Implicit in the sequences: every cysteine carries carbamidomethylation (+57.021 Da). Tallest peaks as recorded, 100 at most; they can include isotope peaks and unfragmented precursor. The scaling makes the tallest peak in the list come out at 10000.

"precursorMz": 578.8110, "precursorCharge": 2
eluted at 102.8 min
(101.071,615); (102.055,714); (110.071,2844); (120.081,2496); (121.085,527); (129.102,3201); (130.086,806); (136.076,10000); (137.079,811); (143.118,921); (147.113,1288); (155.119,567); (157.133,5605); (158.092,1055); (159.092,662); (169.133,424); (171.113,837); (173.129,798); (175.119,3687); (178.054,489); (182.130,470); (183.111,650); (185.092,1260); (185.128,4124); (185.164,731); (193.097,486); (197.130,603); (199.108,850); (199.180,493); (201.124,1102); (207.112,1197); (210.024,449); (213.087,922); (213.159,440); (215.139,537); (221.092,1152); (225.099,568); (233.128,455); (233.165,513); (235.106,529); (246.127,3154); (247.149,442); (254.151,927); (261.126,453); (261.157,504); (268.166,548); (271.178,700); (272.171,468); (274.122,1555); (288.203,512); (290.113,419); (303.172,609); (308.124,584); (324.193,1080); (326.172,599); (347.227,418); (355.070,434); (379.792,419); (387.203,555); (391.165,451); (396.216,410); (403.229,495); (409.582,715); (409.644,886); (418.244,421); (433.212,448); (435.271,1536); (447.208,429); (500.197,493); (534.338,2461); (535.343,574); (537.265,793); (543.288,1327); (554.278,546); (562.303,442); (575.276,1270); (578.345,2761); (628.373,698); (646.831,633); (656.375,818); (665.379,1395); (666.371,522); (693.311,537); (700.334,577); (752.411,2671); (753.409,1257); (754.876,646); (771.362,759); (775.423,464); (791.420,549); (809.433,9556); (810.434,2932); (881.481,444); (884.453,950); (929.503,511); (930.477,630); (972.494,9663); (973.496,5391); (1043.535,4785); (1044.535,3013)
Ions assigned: 120.081 F immonium | 121.085 F immonium M+1 | 136.076 Y immonium | 137.079 Y immonium M+1 | 157.133 a2 | 158.092 y1-NH3 | 175.119 y1 | 185.128 b2 | 193.097 int(YG-CO) | 207.112 int(AY-CO) | 221.092 int(YG) | 233.165 int(FI-CO) | 235.106 int(AY) | 261.157 int(FI) | 271.178 y2-NH3 | 288.203 y2 | 290.113 int(YGS-H2O) | 308.124 int(YGS) | 387.203 b4-H2O | 396.216 y7-H2O++ | 418.244 y3-NH3 | 435.271 y3 | 534.338 y4 | 535.343 y4 M+1 | 665.379 y5 | 752.411 y6 | 753.409 y6 M+1 | 791.420 y7-H2O | 809.433 y7 | 810.434 y7 M+1 | 972.494 y8 | 973.496 y8 M+1 | 1043.535 y9 | 1044.535 y9 M+1
Putative peptide: IAYGSMVFIR (very high)
PTMs: none
Molecular formula: C54H85N13O13S
Error: -3.1 ppm
Share of listed intensity explained: 60%
Cleavages seen: 9 of 9
Protein: Acyl-coenzyme A oxidase (DPMN_183113, A0A9D4DHL7)
Location: 301-310
Neutral mass: 1155.607 Da
Residues whose order the peaks leave open: none

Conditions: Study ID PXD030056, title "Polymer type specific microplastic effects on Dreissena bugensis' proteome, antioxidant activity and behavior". Sample organism: Dreissena rostriformis bugensis. Digestive gland lysed in urea/thiourea/CHAPS buffer, sonicated, reduced, alkylated and trypsin-digested in solution; nano-LC on PepMap C18 (50 cm) with 170 min gradient; Q Exactive HF-X data-dependent acquisition, top 15. Enzymatic digestion was performed using trypsin. Mass spectrometer used: Q Exactive HF-X.